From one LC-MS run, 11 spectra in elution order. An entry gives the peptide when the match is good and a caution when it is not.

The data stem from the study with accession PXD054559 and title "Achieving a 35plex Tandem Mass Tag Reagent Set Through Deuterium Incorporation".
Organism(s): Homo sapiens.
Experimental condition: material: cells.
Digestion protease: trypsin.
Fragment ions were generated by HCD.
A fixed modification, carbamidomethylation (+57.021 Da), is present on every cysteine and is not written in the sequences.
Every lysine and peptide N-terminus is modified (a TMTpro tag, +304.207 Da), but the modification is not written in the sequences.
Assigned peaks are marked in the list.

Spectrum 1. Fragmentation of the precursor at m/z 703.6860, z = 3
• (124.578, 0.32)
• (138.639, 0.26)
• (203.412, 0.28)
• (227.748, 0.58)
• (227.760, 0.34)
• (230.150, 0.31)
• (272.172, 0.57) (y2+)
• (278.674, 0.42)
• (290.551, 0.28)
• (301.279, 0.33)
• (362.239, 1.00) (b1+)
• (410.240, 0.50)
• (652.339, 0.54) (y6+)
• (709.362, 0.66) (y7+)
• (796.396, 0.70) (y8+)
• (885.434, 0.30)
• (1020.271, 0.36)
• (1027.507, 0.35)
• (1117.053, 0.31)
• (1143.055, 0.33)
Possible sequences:
1. GPPPTTEEEASGPPGEPR [0.90]

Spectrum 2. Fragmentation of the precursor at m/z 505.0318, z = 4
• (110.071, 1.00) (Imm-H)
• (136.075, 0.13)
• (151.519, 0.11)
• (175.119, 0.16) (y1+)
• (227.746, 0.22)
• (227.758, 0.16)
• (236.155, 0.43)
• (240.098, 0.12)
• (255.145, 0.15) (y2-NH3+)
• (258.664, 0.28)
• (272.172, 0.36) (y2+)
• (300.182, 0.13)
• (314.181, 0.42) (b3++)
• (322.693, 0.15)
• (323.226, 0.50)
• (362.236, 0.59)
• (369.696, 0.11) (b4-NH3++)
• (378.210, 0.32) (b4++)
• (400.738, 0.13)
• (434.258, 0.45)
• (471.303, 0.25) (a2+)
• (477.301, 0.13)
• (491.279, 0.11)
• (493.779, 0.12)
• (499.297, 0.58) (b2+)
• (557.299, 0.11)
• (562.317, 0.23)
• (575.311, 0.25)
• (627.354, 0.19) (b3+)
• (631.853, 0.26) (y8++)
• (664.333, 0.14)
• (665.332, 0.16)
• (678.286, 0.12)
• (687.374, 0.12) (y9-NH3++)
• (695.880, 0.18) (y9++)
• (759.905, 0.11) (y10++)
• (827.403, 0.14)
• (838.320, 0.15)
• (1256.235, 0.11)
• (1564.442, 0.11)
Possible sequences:
1. HGQQCLKMPGPR [0.80]
2. GHQQCLKMPGPR [0.10]

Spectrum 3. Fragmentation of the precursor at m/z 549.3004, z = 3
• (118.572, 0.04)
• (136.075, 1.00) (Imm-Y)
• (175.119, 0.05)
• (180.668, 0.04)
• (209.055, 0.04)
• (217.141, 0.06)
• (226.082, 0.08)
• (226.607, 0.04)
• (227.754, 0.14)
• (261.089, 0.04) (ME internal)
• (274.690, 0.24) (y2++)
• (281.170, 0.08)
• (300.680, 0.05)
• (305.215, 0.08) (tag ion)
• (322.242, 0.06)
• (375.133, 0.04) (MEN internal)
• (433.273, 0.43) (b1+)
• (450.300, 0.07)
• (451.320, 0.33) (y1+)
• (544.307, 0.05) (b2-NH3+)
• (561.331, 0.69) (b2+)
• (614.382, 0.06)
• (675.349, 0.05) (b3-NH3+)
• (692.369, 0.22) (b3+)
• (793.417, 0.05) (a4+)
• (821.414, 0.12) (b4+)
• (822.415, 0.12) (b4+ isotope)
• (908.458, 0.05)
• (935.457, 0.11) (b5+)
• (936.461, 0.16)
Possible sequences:
1. QQMENYPK [0.99]

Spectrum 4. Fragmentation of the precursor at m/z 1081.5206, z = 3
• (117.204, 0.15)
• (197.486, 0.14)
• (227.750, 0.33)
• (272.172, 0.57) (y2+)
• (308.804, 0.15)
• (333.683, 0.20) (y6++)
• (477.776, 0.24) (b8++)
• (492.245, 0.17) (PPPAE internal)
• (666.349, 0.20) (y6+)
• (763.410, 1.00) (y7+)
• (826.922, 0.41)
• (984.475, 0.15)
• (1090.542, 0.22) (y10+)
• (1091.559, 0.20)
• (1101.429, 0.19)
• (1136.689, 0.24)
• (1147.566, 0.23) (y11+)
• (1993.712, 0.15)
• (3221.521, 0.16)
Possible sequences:
1. RPGGAGGPPIQDEDEGEEGPTEPPPAEPR [0.60]

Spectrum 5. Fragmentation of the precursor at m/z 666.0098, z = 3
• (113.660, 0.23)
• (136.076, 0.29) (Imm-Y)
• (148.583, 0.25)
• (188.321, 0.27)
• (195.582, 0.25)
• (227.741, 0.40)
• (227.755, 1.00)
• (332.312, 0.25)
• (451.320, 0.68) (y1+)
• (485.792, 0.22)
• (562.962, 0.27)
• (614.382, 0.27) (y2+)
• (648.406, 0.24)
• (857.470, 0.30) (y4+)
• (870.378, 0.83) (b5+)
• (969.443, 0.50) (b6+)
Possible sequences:
1. CTSCGVVAENYK [0.90]

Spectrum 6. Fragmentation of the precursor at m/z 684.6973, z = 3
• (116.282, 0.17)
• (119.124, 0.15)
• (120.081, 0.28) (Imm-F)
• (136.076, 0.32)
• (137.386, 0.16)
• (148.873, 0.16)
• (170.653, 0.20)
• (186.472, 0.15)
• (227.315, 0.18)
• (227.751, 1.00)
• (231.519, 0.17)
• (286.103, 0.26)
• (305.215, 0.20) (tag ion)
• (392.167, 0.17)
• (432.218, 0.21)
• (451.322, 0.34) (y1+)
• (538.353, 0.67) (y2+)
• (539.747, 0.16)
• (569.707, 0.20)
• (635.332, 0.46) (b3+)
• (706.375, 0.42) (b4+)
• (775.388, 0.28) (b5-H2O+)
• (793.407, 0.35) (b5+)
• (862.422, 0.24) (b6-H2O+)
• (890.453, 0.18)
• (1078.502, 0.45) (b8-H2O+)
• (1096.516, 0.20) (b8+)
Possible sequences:
1. TNDASSESIASFSK [0.90]

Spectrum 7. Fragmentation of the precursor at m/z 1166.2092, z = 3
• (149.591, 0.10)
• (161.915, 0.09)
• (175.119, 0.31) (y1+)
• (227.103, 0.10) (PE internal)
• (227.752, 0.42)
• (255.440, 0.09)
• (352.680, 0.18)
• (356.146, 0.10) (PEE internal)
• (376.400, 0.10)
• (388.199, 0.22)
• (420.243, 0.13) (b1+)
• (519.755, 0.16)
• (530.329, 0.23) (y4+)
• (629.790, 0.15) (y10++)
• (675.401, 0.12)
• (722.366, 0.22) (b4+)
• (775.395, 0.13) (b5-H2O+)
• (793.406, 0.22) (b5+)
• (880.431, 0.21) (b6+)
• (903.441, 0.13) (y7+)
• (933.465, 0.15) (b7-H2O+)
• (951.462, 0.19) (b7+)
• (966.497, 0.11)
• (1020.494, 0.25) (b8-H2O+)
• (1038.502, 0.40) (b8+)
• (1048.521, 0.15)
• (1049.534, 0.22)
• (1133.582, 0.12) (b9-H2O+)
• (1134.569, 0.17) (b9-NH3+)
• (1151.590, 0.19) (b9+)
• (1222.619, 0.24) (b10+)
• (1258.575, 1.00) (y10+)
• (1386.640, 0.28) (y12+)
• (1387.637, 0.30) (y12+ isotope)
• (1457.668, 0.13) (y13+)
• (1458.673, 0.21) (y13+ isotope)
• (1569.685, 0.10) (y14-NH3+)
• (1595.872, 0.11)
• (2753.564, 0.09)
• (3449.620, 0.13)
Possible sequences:
1. DNSTASASLASNGTSGGQEAGAPEEEEDELLR [0.90]

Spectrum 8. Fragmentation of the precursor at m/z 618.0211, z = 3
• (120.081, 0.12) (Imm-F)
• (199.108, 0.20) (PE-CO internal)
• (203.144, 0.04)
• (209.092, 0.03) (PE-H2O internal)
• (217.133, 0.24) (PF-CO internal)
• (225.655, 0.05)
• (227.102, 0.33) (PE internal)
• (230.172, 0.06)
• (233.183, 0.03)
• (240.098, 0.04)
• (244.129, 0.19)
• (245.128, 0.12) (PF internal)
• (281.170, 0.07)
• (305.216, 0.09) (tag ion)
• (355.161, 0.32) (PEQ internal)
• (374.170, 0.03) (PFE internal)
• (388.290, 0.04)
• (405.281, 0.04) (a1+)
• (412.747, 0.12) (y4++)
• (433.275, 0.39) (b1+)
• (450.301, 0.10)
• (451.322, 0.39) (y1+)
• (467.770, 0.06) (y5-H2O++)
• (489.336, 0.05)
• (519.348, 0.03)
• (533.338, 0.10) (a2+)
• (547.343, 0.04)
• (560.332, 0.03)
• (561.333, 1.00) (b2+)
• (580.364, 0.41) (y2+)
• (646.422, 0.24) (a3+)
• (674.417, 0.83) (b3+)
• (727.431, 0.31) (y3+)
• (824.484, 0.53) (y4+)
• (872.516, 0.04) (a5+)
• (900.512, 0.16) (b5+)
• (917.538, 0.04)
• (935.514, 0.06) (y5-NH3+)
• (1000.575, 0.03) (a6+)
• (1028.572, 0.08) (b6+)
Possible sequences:
1. QQLPEQPFEK [0.99]

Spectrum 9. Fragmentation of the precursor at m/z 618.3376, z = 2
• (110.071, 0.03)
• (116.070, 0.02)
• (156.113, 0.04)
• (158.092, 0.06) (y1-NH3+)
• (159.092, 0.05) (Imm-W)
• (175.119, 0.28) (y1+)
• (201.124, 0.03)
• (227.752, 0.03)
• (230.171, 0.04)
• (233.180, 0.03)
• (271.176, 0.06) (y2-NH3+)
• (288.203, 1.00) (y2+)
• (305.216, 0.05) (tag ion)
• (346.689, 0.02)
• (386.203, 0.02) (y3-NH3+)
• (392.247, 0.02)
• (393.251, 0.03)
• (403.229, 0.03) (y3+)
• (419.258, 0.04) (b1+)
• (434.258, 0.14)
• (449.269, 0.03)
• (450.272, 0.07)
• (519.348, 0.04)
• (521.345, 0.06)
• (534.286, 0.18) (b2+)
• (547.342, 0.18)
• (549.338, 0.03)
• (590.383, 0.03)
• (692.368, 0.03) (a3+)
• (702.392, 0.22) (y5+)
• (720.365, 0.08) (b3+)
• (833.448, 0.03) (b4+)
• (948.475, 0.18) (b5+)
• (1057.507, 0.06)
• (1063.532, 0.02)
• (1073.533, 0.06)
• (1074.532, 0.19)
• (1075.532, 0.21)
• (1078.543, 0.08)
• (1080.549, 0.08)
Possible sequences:
1. NDWLDLR [0.99]

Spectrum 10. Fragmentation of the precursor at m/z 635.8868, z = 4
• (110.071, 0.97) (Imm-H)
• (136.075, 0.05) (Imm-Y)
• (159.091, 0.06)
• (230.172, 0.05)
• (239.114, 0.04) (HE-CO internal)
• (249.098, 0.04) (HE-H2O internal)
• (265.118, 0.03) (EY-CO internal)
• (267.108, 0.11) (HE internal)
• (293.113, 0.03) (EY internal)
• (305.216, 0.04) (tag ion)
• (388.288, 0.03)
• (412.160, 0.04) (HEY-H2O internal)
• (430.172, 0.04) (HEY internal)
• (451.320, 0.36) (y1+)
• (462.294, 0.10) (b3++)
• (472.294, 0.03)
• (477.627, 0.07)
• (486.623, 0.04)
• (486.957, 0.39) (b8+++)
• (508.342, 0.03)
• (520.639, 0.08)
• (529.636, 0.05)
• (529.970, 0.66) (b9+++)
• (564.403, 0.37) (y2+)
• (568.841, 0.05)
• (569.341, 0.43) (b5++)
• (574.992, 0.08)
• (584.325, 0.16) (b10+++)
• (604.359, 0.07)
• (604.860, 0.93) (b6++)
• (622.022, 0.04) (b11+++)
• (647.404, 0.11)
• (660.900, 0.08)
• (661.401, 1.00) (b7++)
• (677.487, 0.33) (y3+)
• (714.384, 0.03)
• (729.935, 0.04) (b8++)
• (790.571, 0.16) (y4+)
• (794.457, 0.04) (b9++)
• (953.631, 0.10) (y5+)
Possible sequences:
1. KADVDAIHEYLLLK [0.99]

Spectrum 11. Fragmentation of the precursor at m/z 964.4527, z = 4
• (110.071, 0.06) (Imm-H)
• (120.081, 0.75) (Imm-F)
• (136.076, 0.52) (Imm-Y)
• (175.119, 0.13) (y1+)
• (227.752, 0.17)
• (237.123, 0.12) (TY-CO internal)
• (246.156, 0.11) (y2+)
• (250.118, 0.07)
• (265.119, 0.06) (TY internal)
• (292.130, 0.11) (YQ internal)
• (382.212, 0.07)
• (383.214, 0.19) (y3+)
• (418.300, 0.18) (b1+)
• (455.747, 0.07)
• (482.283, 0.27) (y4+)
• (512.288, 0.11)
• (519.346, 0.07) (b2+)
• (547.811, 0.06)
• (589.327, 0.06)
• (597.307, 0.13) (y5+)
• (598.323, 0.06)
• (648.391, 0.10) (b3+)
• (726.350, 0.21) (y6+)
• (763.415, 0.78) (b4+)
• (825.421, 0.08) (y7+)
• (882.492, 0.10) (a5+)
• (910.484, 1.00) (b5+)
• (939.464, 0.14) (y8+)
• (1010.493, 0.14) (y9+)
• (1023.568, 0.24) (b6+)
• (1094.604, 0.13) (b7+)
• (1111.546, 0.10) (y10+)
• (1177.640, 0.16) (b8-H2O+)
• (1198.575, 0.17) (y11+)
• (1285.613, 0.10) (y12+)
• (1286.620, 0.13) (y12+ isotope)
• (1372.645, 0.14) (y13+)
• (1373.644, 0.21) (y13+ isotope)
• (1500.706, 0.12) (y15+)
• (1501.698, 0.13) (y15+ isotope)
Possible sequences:
1. ITEDFIATYQANYGFSNDGASSSTANVEDVHAR [0.99]